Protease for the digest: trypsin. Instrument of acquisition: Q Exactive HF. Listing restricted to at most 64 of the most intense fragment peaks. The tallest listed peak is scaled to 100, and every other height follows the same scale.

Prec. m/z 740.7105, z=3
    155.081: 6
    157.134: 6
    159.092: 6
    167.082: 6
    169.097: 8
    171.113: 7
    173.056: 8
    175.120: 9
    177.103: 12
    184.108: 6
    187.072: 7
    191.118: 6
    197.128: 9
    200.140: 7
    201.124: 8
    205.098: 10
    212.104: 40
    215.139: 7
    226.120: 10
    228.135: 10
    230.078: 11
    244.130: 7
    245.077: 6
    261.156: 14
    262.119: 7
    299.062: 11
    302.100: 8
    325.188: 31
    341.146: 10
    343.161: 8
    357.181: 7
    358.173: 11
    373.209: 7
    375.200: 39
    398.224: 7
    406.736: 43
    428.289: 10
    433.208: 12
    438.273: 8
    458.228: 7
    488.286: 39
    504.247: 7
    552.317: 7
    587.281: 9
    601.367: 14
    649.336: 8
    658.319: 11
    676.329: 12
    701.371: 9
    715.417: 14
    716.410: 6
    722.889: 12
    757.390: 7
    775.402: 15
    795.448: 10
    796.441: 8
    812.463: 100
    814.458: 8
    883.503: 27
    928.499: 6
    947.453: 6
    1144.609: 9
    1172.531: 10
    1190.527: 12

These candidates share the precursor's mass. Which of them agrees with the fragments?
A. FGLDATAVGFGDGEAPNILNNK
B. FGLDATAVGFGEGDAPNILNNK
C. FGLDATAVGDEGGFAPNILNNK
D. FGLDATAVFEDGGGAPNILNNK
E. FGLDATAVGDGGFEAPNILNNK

(C)
b and y ions with a match: 13 for A, 13 for B, 16 for C, 13 for D and 14 for E.

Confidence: 0.99
What each peak is: 261.156 [y_2], 375.200 [y_3], 488.286 [y_4], 601.367 [y_5], 715.417 [y_6], 812.463 [y_7], 406.736 [y_7(2+)], 883.503 [y_8], 1144.609 [y_11], 205.098 [b_2], 433.208 [b_4], 504.247 [b_5], 676.329 [b_7], 775.402 [b_8], 947.453 [b_10], 1190.527 [b_13], 244.130 [y_2-NH3], 358.173 [y_3-NH3], 795.448 [y_7-NH3], 398.224 [y_7-NH3(2+)], 587.281 [b_6-H2O], 658.319 [b_7-H2O], 757.390 [b_8-H2O], 1172.531 [b_13-H2O], 177.103 [a_2], 169.097 [internal AP], 171.113 [internal GL], 173.056 [internal GD], 184.108 [internal PN-CO], 187.072 [internal DA], 200.140 [internal NI-CO], 212.104 [internal PN], 228.135 [internal NI], 245.077 [internal DE], 262.119 [internal GGF], 302.100 [internal GDE], 325.188 [internal PNI], 343.161 [internal AVGD], 357.181 [internal GLDA], 438.273 [internal PNIL], 552.317 [internal PNILN]